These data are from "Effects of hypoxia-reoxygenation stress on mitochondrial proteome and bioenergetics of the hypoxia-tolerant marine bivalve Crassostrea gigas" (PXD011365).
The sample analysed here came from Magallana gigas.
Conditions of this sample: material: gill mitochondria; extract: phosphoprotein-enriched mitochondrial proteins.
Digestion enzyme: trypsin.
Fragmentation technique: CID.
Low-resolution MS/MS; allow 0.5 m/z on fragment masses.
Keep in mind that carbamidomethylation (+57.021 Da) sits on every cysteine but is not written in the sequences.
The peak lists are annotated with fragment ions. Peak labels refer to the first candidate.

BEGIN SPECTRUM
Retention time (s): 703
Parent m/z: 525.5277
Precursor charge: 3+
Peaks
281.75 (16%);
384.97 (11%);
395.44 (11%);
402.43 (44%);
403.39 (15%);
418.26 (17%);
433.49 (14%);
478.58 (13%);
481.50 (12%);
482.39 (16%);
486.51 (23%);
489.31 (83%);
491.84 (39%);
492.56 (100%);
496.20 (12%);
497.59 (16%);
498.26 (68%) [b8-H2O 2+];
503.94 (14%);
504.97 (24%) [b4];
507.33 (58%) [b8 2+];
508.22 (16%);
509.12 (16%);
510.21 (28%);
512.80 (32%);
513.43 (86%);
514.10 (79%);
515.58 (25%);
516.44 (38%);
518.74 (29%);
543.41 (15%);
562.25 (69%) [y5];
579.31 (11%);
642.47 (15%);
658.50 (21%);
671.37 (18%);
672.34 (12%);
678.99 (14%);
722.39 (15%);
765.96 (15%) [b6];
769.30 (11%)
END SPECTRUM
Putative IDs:
* TCDQCTSCPGTCK - good, 90%
Modifications: only the fixed ones; Molecular formula: C57H95N19O25S4; Calculated monoisotopic mass: 1573.5629 Da; Precursor error: -1.1 ppm; Explained intensity: 20%; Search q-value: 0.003; Precursor neutral mass: 1573.561 Da; Residues the ladder does not order: T1-Q4, C5-T6, S7-C8, P9-K13